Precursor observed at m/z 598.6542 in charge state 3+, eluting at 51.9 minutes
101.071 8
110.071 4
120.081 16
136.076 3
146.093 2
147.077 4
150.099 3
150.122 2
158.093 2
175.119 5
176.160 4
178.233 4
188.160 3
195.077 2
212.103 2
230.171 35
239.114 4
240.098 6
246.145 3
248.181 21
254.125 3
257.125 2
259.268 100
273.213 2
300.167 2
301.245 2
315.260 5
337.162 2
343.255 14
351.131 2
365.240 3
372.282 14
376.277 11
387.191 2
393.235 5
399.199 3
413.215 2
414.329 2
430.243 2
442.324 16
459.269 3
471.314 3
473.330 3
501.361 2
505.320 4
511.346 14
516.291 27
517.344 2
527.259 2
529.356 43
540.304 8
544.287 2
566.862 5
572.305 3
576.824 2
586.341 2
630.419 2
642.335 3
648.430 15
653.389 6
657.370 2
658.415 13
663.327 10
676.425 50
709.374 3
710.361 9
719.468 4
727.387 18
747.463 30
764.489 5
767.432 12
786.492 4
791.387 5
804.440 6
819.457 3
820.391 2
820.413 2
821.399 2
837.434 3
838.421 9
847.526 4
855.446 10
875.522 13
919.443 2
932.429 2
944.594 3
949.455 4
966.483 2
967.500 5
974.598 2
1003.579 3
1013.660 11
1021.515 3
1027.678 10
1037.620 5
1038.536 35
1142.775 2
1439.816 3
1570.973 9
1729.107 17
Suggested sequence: (tmt)-LVSFAQQQM(ox)GGRVQ (99%)
PTMs: a TMT 6/10/11-plex tag on the N-terminus and oxidation on M9
Monoisotopic mass: 1792.9457 Da
Mass error: -2.7 ppm
Matched intensity: 45%
Bonds covered: 12 of 13
Species: Bacillus subtilis
Stretches of unproven order: G11-R12
Ion assignments: 101.07 -> Q immonium | 120.08 -> F immonium | 147.08 -> y1 | 230.17 -> tag ion | 246.15 -> y2 | 315.26 -> a1 | 343.26 -> b1 | 414.33 -> a2 | 442.32 -> b2 | 459.27 -> y4 | 501.36 -> a3 | 511.35 -> b3-18 | 516.29 -> y5 | 529.36 -> b3 | 648.43 -> a4 | 658.42 -> b4-18 | 663.33 -> y6 | 676.43 -> b4 | 719.47 -> a5 | 727.39 -> y7-64 | 747.46 -> b5 | 791.39 -> y7 | 847.53 -> a6 | 855.45 -> y8-64 | 875.52 -> b6 | 919.44 -> y8 | 1003.58 -> b7
Probable second peptide in the scan: (tmt)-YFINPTGR [z=2] - 175.12 -> y1 | 430.24 -> y4 | 540.30 -> b2 | 544.29 -> y5 | 653.39 -> b3 | 657.37 -> y6 | 767.43 -> b4 | 804.44 -> y7

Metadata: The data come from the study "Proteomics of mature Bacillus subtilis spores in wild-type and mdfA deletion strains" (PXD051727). Sample species: Bacillus subtilis PY79. Experimental condition: strain: PY79; material: mature spores; extract: high pH reversed-phase peptide fraction; fraction: 7. The proteins were cleaved with trypsin. Mass spectrometer used: Orbitrap Fusion.